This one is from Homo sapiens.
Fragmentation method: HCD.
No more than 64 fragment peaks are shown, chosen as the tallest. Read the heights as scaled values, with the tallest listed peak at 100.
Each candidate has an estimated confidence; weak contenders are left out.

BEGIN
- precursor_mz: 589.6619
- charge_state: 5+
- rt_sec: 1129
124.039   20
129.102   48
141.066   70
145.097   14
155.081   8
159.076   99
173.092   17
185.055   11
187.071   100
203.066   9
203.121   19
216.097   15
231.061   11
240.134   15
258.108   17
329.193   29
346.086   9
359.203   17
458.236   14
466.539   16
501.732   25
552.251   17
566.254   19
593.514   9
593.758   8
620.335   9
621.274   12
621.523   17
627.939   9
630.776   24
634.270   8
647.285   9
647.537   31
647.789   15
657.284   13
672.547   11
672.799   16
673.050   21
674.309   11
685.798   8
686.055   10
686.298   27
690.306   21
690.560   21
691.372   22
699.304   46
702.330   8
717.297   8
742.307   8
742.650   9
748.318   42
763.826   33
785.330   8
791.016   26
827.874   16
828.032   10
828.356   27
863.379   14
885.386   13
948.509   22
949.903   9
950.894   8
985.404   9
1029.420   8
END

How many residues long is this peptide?
27 residues in total.

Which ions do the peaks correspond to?
145.097 = internal-AT-28 | 155.081 = internal-GP | 159.076 = a2 | 173.092 = internal-AT | 185.055 = internal-DS-18 | 187.071 = b2 | 203.066 = internal-DS | 216.097 = internal-SQ | 258.108 = b3 | 329.193 = y3 | 458.236 = y4 | 466.539 = y12^3 | 501.732 = y9^2 | 552.251 = y14^3 | 566.254 = y10^2 | 630.776 = y11^2 | 657.284 = y17^3 | 674.309 = y6 | 686.298 = y18^3 | 690.306 = y12-18^2 | 699.304 = y12^2 | 748.318 = y20^3 | 763.826 = y13^2 | 791.016 = y21^3 | 827.874 = y14^2 | 885.386 = y15^2 | 949.903 = y16^2

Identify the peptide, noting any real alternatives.
GEATSQKGESAEDKEHEEGRDSEEGPR 0.99

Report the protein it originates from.
Hepatoma-derived growth factor-related protein 2 (HDGFL2, Q7Z4V5), residues 604 to 630.

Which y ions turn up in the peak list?
y3, y4, y6, y9, y10, y11, y12, y13, y14, y15, y16, y17, y18, y20 and y21.

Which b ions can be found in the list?
b2 and b3.

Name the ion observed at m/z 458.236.
m/z 458.236, ion y4, the last 4 residues (EGPR), charge 1+.